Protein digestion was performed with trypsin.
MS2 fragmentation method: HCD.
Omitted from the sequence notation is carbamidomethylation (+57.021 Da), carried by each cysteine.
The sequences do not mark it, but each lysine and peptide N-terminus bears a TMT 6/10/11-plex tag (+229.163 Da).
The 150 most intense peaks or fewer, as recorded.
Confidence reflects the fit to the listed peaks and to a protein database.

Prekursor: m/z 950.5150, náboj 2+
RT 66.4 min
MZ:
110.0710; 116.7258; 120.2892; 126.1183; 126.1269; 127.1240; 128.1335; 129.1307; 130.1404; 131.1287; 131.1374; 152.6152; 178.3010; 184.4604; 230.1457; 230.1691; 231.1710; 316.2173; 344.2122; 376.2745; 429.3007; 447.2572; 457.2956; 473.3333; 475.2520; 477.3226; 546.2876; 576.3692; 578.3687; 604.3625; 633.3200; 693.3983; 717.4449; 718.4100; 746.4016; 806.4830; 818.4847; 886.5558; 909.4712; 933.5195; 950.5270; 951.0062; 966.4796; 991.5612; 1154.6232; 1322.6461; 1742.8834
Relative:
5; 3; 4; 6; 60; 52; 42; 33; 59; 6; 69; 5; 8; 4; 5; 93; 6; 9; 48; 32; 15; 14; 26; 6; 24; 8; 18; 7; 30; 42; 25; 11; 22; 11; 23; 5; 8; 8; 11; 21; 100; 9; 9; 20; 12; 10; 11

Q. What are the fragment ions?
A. 126.1183 tag reporter, 126.1269 tag reporter, 127.1240 tag reporter, 128.1335 tag reporter, 129.1307 tag reporter, 130.1404 tag reporter, 131.1374 tag reporter, 230.1691 intact tag, 231.1710 intact tag iso1, 316.2173 a1, 344.2122 b1, 376.2745 y1, 447.2572 a2, 475.2520 b2, 477.3226 y2, 546.2876 b3, 578.3687 y3, 633.3200 b4, 693.3983 y4, 718.4100 a5, 746.4016 b5, 806.4830 y5, 909.4712 b6, 966.4796 b7, 991.5612 y7, 1154.6232 y8, 1322.6461 b10

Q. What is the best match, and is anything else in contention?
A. {"NMASLYGQLDTTK": "99%"}

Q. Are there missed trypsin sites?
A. No, none.